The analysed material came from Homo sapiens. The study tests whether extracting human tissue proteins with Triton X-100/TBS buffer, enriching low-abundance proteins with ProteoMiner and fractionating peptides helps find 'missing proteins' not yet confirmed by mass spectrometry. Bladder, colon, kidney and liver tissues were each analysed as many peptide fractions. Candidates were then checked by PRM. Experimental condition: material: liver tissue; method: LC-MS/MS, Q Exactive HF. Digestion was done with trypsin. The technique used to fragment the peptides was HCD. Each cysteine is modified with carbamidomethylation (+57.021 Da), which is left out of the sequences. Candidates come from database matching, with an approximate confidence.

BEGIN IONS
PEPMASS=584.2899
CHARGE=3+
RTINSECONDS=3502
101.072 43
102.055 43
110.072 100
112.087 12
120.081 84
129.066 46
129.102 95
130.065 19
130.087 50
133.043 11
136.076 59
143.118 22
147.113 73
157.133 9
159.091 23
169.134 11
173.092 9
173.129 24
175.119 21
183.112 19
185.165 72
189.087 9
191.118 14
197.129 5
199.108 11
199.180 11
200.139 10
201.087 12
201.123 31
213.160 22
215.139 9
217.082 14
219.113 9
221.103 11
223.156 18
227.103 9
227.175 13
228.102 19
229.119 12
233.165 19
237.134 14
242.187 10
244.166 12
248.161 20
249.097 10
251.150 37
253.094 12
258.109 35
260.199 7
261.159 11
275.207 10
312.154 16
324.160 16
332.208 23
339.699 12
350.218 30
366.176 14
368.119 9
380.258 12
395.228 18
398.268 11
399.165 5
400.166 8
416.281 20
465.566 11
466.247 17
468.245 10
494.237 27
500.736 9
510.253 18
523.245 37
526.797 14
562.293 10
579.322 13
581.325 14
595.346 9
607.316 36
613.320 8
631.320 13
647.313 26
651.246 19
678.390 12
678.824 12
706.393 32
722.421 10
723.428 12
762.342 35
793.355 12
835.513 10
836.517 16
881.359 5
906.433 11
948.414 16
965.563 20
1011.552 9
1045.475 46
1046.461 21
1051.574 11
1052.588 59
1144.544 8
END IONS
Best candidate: GAEVHLVPWN(+0.98)HDFTK, probability 0.99
PTMs: deamidation on N10
Chemical formula: C81H115N21O23
Source protein: Carbamoyl-phosphate synthase [ammonia], mitochondrial (CPS1, P31327)
Residues: 239-253
Taxon: Homo sapiens
Measured neutral mass: 1749.848 Da
Residues whose order the peaks leave open: G1-A2, V4-H5
Annotation: {"imm H": 110.072, "y1-H2O+": 129.102, "imm F": 120.081, "y1+": 147.113, "y1-NH3+": 130.087, "b2+": 129.066, "y8+": 1045.475, "imm E": 102.055, "a2+": 101.072, "y8++": 523.245, "b6+": 607.316, "y6+": 762.342, "b3+": 258.109, "b7+": 706.393, "internal VHL": 350.218, "b5+": 494.237, "y5+": 647.313, "imm W": 159.091, "y2+": 248.161, "y3+": 395.228, "y4+": 510.253, "y7+": 948.414, "y5++": 324.160, "internal EVH": 366.176, "a6+": 579.322, "a7+": 678.390, "b12++": 678.824, "internal N(+0.98)HD": 368.119, "y9+": 1144.544, "internal PWN(+0.98)": 399.165}